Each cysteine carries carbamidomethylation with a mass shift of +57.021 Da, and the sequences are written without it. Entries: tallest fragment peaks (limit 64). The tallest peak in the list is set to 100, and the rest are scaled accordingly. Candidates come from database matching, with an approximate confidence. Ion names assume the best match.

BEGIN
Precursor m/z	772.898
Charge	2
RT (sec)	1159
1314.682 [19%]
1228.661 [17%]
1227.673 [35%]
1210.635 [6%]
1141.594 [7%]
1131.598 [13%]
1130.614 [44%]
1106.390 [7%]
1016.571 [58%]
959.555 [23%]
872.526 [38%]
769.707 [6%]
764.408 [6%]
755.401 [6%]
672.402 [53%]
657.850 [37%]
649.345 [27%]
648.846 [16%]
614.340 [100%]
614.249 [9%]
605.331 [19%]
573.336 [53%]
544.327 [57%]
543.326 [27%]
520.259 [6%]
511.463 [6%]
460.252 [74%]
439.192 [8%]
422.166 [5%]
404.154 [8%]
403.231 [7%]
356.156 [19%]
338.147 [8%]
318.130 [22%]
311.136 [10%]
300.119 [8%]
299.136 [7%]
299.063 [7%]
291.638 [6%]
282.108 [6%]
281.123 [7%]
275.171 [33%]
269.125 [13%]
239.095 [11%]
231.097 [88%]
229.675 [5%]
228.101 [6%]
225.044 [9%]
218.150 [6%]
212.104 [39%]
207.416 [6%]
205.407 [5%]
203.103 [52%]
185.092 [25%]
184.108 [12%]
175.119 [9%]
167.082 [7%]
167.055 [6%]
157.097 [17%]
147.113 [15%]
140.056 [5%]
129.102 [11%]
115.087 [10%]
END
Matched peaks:
- y1, 147.113
- y2, 218.150
- y3, 275.171
- y4, 403.231
- y5, 460.252
- y6, 573.336
- y7, 672.402
- y9, 872.526
- y10, 959.555
- y11, 1016.571
- y12, 1130.614
- y13, 1227.673
- y13^2, 614.340
- y14^2, 657.850
- b2, 231.097
- b3, 318.130
- y1-18, 129.102
- y13-17, 1210.635
- y13-18^2, 605.331
- y14-18^2, 648.846
- y14-17^2, 649.345
- b3-18, 300.119
- a2, 203.103
- int. SP-28, 157.097
- int. SP-18, 167.082
- int. PN-28, 184.108
- int. SP, 185.092
- int. PN, 212.104
- int. PNG, 269.125
- int. SPN-18, 281.123
- int. SPN, 299.136
- int. SPNG, 356.156
ID: TESPNGSTVVIGQGAK, confident
Mods: none
Monoisotopic mass: 1543.7842 Da
Bond coverage: 13 of 15
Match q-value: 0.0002
Order not shown by the fragments: T1-E2, T8-V9

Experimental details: Peptides were generated by digestion with trypsin. Spectra were recorded on Q Exactive HF using HCD fragmentation.